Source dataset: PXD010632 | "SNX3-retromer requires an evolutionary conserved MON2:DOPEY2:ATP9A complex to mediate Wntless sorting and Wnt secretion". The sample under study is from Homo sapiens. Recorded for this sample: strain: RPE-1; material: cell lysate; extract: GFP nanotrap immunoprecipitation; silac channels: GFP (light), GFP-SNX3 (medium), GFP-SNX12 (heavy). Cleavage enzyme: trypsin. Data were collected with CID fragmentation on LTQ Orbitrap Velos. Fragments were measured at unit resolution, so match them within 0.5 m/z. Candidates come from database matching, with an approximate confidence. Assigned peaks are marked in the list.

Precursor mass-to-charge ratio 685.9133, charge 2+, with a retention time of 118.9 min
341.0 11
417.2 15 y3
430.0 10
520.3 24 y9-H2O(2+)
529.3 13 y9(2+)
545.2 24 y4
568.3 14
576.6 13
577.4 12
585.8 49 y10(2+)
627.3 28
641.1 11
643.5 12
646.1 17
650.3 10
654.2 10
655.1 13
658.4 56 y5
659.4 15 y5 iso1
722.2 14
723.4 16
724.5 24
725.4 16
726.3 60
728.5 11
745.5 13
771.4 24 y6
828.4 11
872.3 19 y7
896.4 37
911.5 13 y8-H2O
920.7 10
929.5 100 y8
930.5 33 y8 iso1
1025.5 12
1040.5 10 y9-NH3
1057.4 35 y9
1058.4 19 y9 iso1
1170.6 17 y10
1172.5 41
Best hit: SLLQGTILQYVK(+8.01)
Estimated probability: 99%
Mass error: +4.4 ppm
Share of listed intensity explained: 52%
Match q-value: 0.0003
Neutral mass: 1369.812 Da
Stretches of unproven order: S1-L2, Y10-K12